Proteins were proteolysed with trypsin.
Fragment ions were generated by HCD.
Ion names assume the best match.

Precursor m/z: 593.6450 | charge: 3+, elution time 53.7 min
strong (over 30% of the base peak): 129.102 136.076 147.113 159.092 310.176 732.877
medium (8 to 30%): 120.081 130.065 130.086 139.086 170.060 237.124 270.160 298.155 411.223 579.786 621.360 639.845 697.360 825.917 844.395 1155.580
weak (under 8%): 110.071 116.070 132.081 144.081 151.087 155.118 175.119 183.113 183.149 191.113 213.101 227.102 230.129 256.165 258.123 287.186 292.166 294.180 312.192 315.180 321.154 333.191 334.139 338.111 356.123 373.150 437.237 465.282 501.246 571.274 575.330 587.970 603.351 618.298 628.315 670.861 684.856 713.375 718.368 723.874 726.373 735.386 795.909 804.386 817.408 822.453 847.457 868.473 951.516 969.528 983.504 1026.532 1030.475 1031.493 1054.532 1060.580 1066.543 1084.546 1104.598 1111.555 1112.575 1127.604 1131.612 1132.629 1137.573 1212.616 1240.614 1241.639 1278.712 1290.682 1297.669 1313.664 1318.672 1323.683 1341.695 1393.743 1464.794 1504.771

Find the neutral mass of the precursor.
1777.913 Da, i.e. (m/z − 1.00728) × 3.

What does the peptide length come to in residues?
The peptide has 15 residues.

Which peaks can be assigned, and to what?
m/z 147.113: y1+
m/z 310.176: y2+
m/z 411.223: y3+
m/z 621.360: y5+
m/z 847.457: y7+
m/z 1060.580: y9+
m/z 1131.612: y10+
m/z 639.845: y11++
m/z 697.360: y12++
m/z 732.877: y13++
m/z 825.917: y14++
m/z 315.180: b2+
m/z 501.246: b4+
m/z 579.786: b10++
m/z 628.315: b11++
m/z 684.856: b12++
m/z 735.386: b13++
m/z 129.102: y1-H2O+
m/z 130.086: y1-NH3+
m/z 292.166: y2-H2O+
m/z 603.351: y5-H2O+
m/z 723.874: y13-H2O++
m/z 817.408: y14-NH3++
m/z 298.155: b2-NH3+
m/z 571.274: b10-NH3++
m/z 726.373: b13-H2O++
m/z 287.186: a2+
m/z 587.970: precursor-NH3+++
m/z 227.102: int PE
m/z 230.129: int WA-CO
m/z 258.123: int WA
m/z 294.180: int PLT-H2O
m/z 312.192: int PLT
m/z 334.139: int ADF
m/z 373.150: int WAD
m/z 437.237: int PEPL
m/z 120.081: imm. F
m/z 136.076: imm. Y
m/z 159.092: imm. W

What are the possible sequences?
1. KWADFAGRPEPLTYK | high

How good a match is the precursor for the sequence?
m/z (calc) = 593.6457; error = -1.1 ppm.

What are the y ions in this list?
y1, y2, y3, y5, y7, y9, y10, y11, y12, y13 and y14.

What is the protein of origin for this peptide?
Steroid 21-hydroxylase (CYP21A2, P08686), residues 85 to 99.